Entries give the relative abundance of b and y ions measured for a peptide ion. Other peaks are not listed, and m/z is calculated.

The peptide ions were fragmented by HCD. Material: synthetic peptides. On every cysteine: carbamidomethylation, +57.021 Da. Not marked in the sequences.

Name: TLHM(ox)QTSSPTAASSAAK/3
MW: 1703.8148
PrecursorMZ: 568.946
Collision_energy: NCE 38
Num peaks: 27
145.097 20 y3²⁺
147.113 290 y1
215.139 80 b2
218.150 400 y2
250.120 20 b4²⁺
289.187 260 y3
314.150 30 b5²⁺
352.198 679 b3
364.673 80 b6²⁺
376.219 320 y4
402.217 410 y9²⁺
408.189 80 b7²⁺
463.251 579 y5
499.233 290 b4
500.232 70 b9²⁺
534.288 749 y6
586.274 60 b11²⁺
605.325 999 y7
627.292 260 b5
706.373 989 y8
728.340 190 b6
802.391 100 y16²⁺
803.426 699 y9
815.372 80 b7
890.458 120 y10
902.404 100 b8
977.490 30 y11

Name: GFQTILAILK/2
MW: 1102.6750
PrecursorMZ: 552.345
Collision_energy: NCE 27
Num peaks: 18
147.113 110 y1
205.097 420 b2
260.197 180 y2
333.156 190 b3
335.747 20 y6²⁺
373.281 140 y3
434.203 130 b4
444.318 310 y4
450.300 210 y8²⁺
523.834 20 y9²⁺
547.287 40 b5
557.402 519 y5
660.372 20 b6
670.486 340 y6
731.409 30 b7
771.534 999 y7
844.493 20 b8
899.592 450 y8

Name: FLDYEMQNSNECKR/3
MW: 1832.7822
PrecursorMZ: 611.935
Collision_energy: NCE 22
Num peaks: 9
261.160 170 b2
376.187 60 b3
518.235 20 y8²⁺
583.756 70 y9²⁺
648.277 90 y10²⁺
729.809 170 y11²⁺
787.322 999 y12²⁺
843.864 120 y13²⁺
907.405 10 y7

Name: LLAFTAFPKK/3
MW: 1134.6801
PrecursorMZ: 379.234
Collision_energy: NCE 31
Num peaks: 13
147.113 90 y1
227.175 150 b2
260.168 30 y4²⁺
275.208 150 y2
298.213 60 b3
346.211 80 y6²⁺
372.261 999 y3
419.745 70 y7²⁺
519.329 310 y4
590.366 300 y5
691.414 749 y6
838.482 220 y7
909.519 110 y8

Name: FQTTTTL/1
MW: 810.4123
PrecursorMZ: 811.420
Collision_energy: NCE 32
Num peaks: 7
233.150 210 y2
276.134 999 b2
334.197 70 y3
377.182 290 b3
478.230 50 b4
536.293 40 y5
579.277 50 b5

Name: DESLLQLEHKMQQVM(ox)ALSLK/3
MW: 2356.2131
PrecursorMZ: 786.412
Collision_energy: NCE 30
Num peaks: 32
147.113 303 y1
245.077 959 b2
260.197 172 y2
332.109 999 b3
347.229 383 y3
445.193 383 b4
460.313 121 y4
531.350 131 y5
558.277 212 b5
646.857 182 y11²⁺
662.832 20 b11²⁺
678.385 182 y6
686.336 81 b6
715.386 383 y12²⁺
726.861 71 b12²⁺
777.454 151 y7
779.908 232 y13²⁺
799.420 50 b7
836.450 504 y14²⁺
840.425 50 b14²⁺
900.479 525 y15²⁺
905.512 131 y8
913.942 20 b15²⁺
949.461 81 b16²⁺
957.021 807 y16²⁺
1013.563 202 y17²⁺
1033.571 121 y9
1049.519 30 b18²⁺
1057.079 282 y18²⁺
1065.521 61 b9
1164.612 182 y10
1292.707 81 y11

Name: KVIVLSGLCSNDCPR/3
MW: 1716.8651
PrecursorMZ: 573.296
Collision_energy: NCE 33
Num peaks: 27
175.119 450 y1
216.605 10 y3²⁺
228.171 70 b2
272.172 480 y2
274.118 40 y4²⁺
277.207 20 b5²⁺
320.723 10 b6²⁺
331.140 40 y5²⁺
341.255 140 b3
374.656 20 y6²⁺
432.202 679 y3
440.323 300 b4
454.671 240 y7²⁺
511.213 20 y8²⁺
547.229 400 y4
553.407 180 b5
583.240 20 y10²⁺
640.439 60 b6
661.272 480 y5
697.461 709 b7
748.304 999 y6
810.545 280 b8
908.335 559 y7
970.575 30 b9
1021.419 20 y8
1078.440 30 y9
1165.472 30 y10

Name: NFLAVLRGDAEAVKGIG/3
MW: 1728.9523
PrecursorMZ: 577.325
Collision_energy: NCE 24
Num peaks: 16
262.119 260 b2
374.240 30 y4
375.203 220 b3
407.750 10 b7²⁺
446.240 50 b4
473.308 20 y5
536.791 40 y11²⁺
544.345 30 y6
545.308 20 b5
593.333 120 y12²⁺
642.867 240 y13²⁺
673.388 10 y7
678.386 809 y14²⁺
734.928 999 y15²⁺
744.425 10 y8
808.462 20 y16²⁺

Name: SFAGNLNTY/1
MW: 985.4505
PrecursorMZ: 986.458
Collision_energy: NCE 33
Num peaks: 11
182.081 69 y1
235.108 791 b2
283.129 278 y2
306.145 513 b3
363.166 278 b4
397.172 111 y3
477.209 486 b5
590.293 999 b6
681.320 28 y6
704.336 111 b7
805.384 55 b8

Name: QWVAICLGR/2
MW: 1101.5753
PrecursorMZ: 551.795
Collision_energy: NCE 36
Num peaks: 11
175.119 90 y1
232.140 60 y2
309.673 20 y5²⁺
315.145 80 b2
345.224 80 y3
414.214 40 b3
505.255 460 y4
618.339 410 y5
689.376 999 y6
788.445 879 y7
974.524 60 y8

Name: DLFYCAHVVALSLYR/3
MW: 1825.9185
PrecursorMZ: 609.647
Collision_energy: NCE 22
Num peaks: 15
175.119 20 y1
229.118 170 b2
376.187 60 b3
503.726 20 b8²⁺
529.311 20 y9²⁺
538.298 40 y4
539.250 20 b4
553.260 20 b9²⁺
564.830 20 y10²⁺
644.845 120 y11²⁺
651.382 20 y5
722.420 40 y6
726.377 509 y12²⁺
799.911 999 y13²⁺
821.488 30 y7

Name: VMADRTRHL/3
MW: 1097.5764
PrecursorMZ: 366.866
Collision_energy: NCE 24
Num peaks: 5
231.116 20 b2
341.709 30 y5²⁺
399.222 10 y6²⁺
434.741 579 y7²⁺
500.261 999 y8²⁺

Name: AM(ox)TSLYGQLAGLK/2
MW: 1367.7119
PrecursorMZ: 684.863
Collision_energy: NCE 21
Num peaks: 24
147.113 130 y1
219.080 719 b2
260.197 30 y2
317.218 240 y3
320.127 340 b3
388.255 150 y4
407.159 170 b4
501.340 110 y5
520.244 230 b5
575.827 50 y11²⁺
629.398 60 y6
649.345 90 y12²⁺
683.307 190 b6
686.420 829 y7
740.328 20 b7
849.483 999 y8
868.387 40 b8
962.567 370 y9
981.471 40 b9
1049.599 420 y10
1052.508 80 b10
1109.530 20 b11
1150.647 919 y11
1222.614 70 b12